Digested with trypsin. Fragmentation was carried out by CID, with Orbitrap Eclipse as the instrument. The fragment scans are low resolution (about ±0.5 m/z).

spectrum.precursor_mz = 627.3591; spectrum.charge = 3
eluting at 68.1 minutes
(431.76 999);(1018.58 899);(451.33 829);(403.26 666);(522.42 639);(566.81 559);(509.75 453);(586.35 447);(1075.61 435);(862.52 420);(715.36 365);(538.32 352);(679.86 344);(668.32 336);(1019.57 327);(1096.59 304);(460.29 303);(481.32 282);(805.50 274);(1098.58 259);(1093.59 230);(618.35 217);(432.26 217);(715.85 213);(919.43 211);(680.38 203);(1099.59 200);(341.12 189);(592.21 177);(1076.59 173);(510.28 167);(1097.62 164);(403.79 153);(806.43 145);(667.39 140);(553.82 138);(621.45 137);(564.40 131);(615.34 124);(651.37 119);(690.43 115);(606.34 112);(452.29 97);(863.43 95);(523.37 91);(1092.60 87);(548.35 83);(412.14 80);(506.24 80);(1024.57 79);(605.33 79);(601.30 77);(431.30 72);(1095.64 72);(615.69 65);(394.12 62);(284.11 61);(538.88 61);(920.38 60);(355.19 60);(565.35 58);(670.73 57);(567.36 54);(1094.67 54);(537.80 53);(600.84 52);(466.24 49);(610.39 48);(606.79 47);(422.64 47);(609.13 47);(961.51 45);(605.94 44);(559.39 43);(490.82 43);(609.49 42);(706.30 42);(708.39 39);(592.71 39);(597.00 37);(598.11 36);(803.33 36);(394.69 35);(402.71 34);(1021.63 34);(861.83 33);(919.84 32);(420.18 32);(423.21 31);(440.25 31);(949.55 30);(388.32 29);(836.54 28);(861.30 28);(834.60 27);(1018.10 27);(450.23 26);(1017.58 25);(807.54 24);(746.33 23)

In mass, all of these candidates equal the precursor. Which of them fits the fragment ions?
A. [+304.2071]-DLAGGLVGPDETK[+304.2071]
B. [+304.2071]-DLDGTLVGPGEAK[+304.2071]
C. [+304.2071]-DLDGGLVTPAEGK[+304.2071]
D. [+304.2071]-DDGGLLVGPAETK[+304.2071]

Pick B, [+304.2071]-DLDGTLVGPGEAK[+304.2071]. Count of matched b and y ions: 4 for A, 16 for B, 8 for C and 5 for D.

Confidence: 0.99
What each peak is: 403.26 (y5^2), 420.18 (b1), 431.76 (y6^2), 451.33 (y1), 452.29 (y1 M+1), 460.29 (b6^2), 481.32 (y7^2), 509.75 (b7^2), 522.42 (y2), 523.37 (y2 M+1), 537.80 (y8^2), 606.34 (b10-18^2), 615.34 (b10^2), 621.45 (p-18^3), 651.37 (y3), 679.86 (b11^2), 690.43 (y4-18), 708.39 (y4), 715.36 (b12^2), 805.50 (y5), 862.52 (y6), 863.43 (y6 M+1), 919.43 (b6), 961.51 (y7), 1018.58 (b7), 1019.57 (b7 M+1), 1075.61 (b8), 1076.59 (b8 M+1)